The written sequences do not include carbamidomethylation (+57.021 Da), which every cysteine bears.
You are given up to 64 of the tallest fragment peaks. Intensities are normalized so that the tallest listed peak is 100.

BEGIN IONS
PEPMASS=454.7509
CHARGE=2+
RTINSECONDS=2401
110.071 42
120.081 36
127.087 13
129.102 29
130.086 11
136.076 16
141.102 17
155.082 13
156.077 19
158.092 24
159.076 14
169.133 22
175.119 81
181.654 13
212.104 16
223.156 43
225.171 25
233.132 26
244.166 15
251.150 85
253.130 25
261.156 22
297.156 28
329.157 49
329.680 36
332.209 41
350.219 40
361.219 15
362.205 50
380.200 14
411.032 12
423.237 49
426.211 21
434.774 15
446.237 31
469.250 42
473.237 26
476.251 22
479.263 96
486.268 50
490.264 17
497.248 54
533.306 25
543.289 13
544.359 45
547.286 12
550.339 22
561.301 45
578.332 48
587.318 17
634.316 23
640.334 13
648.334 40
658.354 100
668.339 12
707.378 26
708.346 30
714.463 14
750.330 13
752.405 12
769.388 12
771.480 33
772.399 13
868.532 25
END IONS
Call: RLTDTFR
Match confidence: near certain
Modified residues: none
Elemental formula: C39H65N13O12
Monoisotopic mass: 907.4876 Da
Precursor mass error: -0.3 ppm
Backbone bonds with an ion: 4 of 6
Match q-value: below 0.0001
Order not shown by the fragments: L2-D4
Ion assignments: {"y1 +R": 175.119, "y3 +TF": 423.237, "y6 +LTD": 752.405, "b4": 486.268, "b5 +T": 587.318, "y1-NH3": 158.092, "p-NH3++": 446.237, "imm F": 120.081}
Looks chimeric with: HLVEVEPAQTGGK (3+), giving b2 251.150, y3 261.156, b3 350.219, y4 362.205, b4 479.263, y5 490.264, y6 561.301, b5 578.332, y7 658.354, b6 707.378

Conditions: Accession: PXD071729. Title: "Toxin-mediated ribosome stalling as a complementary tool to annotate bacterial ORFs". In terms of species, the sample is from Mycobacterium tuberculosis H37Rv. Digest: trypsin. Run on Orbitrap Eclipse.